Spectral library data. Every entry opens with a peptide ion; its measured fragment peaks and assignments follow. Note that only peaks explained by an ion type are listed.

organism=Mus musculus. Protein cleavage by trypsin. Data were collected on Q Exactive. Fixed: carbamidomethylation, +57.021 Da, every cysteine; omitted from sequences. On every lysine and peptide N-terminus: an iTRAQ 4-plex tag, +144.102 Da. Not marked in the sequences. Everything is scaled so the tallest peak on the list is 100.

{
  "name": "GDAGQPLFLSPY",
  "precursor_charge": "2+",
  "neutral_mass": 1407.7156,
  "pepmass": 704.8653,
  "mz_values": [120.081, 136.076, 145.108, 157.097, 182.081, 183.149, 185.092, 201.123, 211.144, 233.165, 261.159, 279.134, 317.157, 358.212, 366.167, 388.194, 445.216, 545.279, 555.264, 573.274, 670.327, 755.419, 783.413, 902.484, 930.482],
  "intensity_values": [16, 10, 8, 8, 5, 9, 7, 3, 7, 2, 2, 84, 10, 6, 8, 11, 21, 19, 3, 100, 11, 5, 27, 7, 10],
  "label": ["imm. F", "imm. Y", "intact tag", "internal SP-CO", "y1", "internal PL-CO", "internal SP", "internal LS", "internal PL", "internal LF-CO", "internal LF", "y2", "b2", "internal PLF", "y3", "b3", "b4", "a5", "b5-H2O", "b5", "b6", "a7", "b7", "a8", "b8"]
}
Est. probability: 99%

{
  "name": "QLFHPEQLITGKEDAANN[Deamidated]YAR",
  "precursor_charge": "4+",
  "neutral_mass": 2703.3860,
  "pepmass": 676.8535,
  "mz_values": [110.071, 120.081, 136.076, 145.109, 158.092, 175.119, 199.108, 227.102, 235.119, 246.156, 273.168, 335.694, 355.161, 386.251, 409.219, 448.740, 505.325, 512.770, 524.247, 533.320, 569.310, 642.386, 670.380, 727.853, 780.364, 784.395, 840.936],
  "intensity_values": [55, 23, 24, 52, 13, 94, 25, 26, 14, 12, 25, 12, 35, 34, 100, 20, 27, 28, 13, 66, 21, 26, 33, 27, 27, 14, 14],
  "label": ["imm. H", "imm. F", "imm. Y", "intact tag", "y1-NH3", "y1", "internal PE-CO", "internal PE", "internal HP", "y2", "b1", "b4²⁺", "internal PEQ", "b2", "y3", "b6²⁺", "a3", "b7²⁺", "y4", "b3", "b8²⁺", "a4", "b4", "y12²⁺", "y7", "y13²⁺", "y14²⁺"]
}
Est. probability: 98%

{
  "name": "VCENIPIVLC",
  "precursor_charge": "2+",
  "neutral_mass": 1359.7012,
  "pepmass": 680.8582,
  "mz_values": [102.055, 133.043, 145.108, 179.049, 183.149, 185.165, 211.144, 213.160, 244.177, 292.132, 310.212, 404.121, 404.208, 533.252, 619.299, 647.295, 732.383, 742.366, 760.379, 857.435, 970.519],
  "intensity_values": [3, 10, 14, 78, 16, 7, 18, 4, 7, 33, 10, 6, 6, 13, 7, 100, 18, 6, 98, 7, 10],
  "label": ["imm. E", "imm. C(cam)", "intact tag", "y1", "internal IP-CO", "internal IV-CO", "internal IP", "internal IV", "b1", "y2", "internal PIV", "internal CEN", "b2", "b3", "a4", "b4", "a5", "b5-H2O", "b5", "b6", "b7"]
}
Est. probability: 99%